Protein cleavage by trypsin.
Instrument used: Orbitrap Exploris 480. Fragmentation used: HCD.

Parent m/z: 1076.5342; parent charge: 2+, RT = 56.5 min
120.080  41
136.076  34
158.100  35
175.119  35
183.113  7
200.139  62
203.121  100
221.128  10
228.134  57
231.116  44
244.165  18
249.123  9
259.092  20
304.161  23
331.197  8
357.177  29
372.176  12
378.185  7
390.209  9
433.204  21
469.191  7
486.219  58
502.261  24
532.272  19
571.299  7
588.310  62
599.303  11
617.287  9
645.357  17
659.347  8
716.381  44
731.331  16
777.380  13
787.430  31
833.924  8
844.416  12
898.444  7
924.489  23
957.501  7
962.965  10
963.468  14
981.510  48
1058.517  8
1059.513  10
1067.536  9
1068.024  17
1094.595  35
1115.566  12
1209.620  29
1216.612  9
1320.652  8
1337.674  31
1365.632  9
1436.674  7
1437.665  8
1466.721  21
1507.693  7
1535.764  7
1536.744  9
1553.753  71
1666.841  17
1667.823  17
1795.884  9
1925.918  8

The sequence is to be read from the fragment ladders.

Precursor m/z 1076.5342, charge 2+, neutral mass 2151.054 Da.

y ladder, starting at 19.018 for water plus a proton, read from the C-terminus:
y1 175.119: +156.101 = R
y2 304.161: +129.042 = E
y3 433.204: +129.043 = E
y4 532.272: +99.068 = V
y5 645.357: +113.085 = L/I
y7 787.430: +142.073 = maybe A + A
y8 924.489: +137.059 = H
y9 981.510: +57.021 = G
y10 1094.595: +113.085 = L/I
y11 1209.620: +115.025 = D
y12 1337.674: +128.054 = Q
y13 1466.721: +129.047 = E
y14 1553.753: +87.032 = S
y15 1666.841: +113.088 = L/I
y16 1795.884: +129.043 = E
End of the y ladder to MH+: 356.18 = an unresolved gap

The b ladder begins at 1.007 (a proton) and is read from the N-terminus:
b2 228.134: +227.127 = a gap consistent with A + R, or L/I + N, or Q + V
b3 357.177: +129.043 = E
b4 486.219: +129.042 = E
b5 599.303: +113.084 = L/I
b? 1365.632: +766.329 = an unresolved gap
b? 1436.674: +71.042 = A
b? 1507.693: +71.019 = A

From these steps alone: [227.127 Da]EELSEQDLGHAALVEER. I and L are not distinguished.

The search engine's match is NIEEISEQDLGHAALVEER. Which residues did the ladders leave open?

The gap of 227.127 is NI, calculated 227.127.
The peptide's calculated mass is 2151.044 Da.

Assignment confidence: very high
Peak identities: 1553.753 -> y14 | 200.139 -> a2 | 486.219 -> b4 | 228.134 -> b2 | 981.510 -> y9 | 1094.595 -> y10 | 175.119 -> y1 | 787.430 -> y7 | 1337.674 -> y12 | 357.177 -> b3 | 1209.620 -> y11 | 304.161 -> y2 | 924.489 -> y8 | 433.204 -> y3 | 1466.721 -> y13 | 259.092 -> internal-EE | 532.272 -> y4 | 1068.024 -> precursor-NH3^2+ | 645.357 -> y5 | 1666.841 -> y15 | 963.468 -> y17^2+ isotope | 777.380 -> y14^2+ | 372.176 -> internal-IEE | 599.303 -> b5 | 962.965 -> y17^2+ | 1795.884 -> y16 | 1365.632 -> b12 | 1320.652 -> y12-NH3 | 833.924 -> y15^2+ | 1437.665 -> b13 isotope | 1436.674 -> b13 | 898.444 -> y16^2+ | 469.191 -> b4-NH3 | 1507.693 -> b14